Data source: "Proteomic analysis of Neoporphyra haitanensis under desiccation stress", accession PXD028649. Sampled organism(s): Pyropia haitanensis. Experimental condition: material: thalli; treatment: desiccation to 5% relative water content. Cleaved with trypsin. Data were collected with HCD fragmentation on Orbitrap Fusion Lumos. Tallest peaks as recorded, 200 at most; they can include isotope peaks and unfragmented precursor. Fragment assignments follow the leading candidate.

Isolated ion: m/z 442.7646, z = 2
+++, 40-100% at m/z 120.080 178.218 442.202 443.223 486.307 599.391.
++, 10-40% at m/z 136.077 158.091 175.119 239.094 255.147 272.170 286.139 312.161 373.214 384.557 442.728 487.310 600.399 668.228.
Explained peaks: 175.119 y1 +R | 272.170 y2 +P | 373.214 y3 +T | 486.307 y4 +I | 599.391 y5 +L | 286.139 b3 +DGL | 158.091 y1-17 | 255.147 y2-17 | 487.310 y4 iso1 | 600.399 y5 iso1
Potential peptides: {"DGLLITPR": "confident"}
Formula: C39H69N11O12; Precursor mass error: +2.2 ppm; Intensity explained: 50%; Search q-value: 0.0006; Measured neutral mass: 883.515 Da; Order not fixed by the main ion series: D1-L3